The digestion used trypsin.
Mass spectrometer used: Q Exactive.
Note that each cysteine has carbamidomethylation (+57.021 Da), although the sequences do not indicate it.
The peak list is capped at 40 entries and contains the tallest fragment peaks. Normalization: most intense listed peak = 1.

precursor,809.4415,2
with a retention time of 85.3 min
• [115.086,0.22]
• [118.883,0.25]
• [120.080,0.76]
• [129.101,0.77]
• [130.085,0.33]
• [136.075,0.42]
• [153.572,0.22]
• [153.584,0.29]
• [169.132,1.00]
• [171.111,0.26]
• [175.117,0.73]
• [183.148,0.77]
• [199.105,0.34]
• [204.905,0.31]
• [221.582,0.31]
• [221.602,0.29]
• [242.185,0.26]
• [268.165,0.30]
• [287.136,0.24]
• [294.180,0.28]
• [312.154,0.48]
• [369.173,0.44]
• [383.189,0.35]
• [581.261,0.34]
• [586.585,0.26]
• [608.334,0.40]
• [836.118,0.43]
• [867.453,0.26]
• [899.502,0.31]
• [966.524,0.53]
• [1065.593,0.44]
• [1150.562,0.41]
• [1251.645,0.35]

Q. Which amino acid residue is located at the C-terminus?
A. K, that is, lysine.

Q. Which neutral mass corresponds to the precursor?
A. The neutral mass is 1616.868 Da, from (m/z − 1.00728) × 2.

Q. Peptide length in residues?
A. Its length is 17 residues.

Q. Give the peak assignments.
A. 294.180 y_2; 608.334 y_6; 867.453 y_9; 966.524 y_10; 1065.593 y_11; 1251.645 y_13; 171.111 b_2; 268.165 b_3; 129.101 y_1-H2O; 130.085 y_1-NH3; 287.136 internal AGSA; 312.154 internal PVD; 369.173 internal GPVD; 383.189 internal PVDA; 120.080 immonium F

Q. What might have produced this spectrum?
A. LGPVDAVVSTAGSAVFK - confident

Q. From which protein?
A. Aklaviketone reductase (NITMOv2_2254, A0A0K2GCI7), residues 53 to 69.

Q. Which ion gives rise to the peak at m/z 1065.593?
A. m/z 1065.593 is y_11: the last 11 residues (VVSTAGSAVFK), charge 1+.

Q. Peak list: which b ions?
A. b2 and b3.

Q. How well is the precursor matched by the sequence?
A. Using the theoretical m/z of 809.4460, one obtains an error of -5.5 ppm.